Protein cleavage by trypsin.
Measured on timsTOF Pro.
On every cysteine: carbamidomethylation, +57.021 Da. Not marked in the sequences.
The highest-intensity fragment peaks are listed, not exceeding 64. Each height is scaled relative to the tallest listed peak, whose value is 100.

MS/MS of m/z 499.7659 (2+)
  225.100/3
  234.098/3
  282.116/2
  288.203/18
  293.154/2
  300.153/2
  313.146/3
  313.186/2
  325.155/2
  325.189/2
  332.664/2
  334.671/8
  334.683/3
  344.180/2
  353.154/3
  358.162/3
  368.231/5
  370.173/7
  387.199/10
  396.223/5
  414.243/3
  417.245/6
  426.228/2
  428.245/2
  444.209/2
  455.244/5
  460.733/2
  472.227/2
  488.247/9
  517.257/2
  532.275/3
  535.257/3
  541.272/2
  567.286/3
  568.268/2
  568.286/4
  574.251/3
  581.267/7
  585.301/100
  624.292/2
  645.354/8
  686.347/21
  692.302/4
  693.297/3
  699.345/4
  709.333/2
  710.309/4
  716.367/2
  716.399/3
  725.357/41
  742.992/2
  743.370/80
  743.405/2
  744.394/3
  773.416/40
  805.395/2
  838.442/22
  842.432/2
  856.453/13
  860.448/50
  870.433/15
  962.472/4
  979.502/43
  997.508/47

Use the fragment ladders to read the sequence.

The precursor at m/z 499.7659, charge 2+, has a neutral mass of 997.517 Da.

y-ion ladder, read starting at the C-terminus, from H2O plus a proton (19.018):
y? 387.199: +368.181 = an unread stretch
y? 488.247: +101.048 = T
y? 585.301: +97.054 = P
y? 686.347: +101.046 = T
y? 743.370: +57.023 = G
y? 856.453: +113.083 = L/I
MH+ - last y ion: 142.07 = possibly A + A

Combined: [142.07]LGTPT[368.181]. These steps give only the mass of each gap. Any L could be I.

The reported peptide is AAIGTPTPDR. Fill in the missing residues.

AA accounts for the 142.07 gap (calc. 142.074).
PDR accounts for the 368.181 gap (calc. 368.181).
Total: 997.519 Da calculated, 997.517 Da from the precursor.

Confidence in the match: 0.99
Ions assigned: 387.199 is y3 +PDR; 488.247 is y4 +T; 585.301 is y5 +P; 293.154 is y5(2+); 686.347 is y6 +T; 743.370 is y7 +G; 856.453 is y8 +I; 313.186 is b4; 370.173 is y3-NH3; 567.286 is y5-H2O; 568.268 is y5-NH3; 334.671 is y6-H2O(2+); 725.357 is y7-H2O; 838.442 is y8-H2O; 455.244 is y9-H2O(2+); 396.223 is b5-H2O; 300.153 is int TPT
Likely also present: HSGALDEIR, charge 2, m/z 499.26; its peaks: 225.100 is b2; 288.203 is y2; 417.245 is y3; 532.275 is y4; 581.267 is b6; 645.354 is y5; 710.309 is b7; 716.399 is y6; 773.416 is y7; 860.448 is y8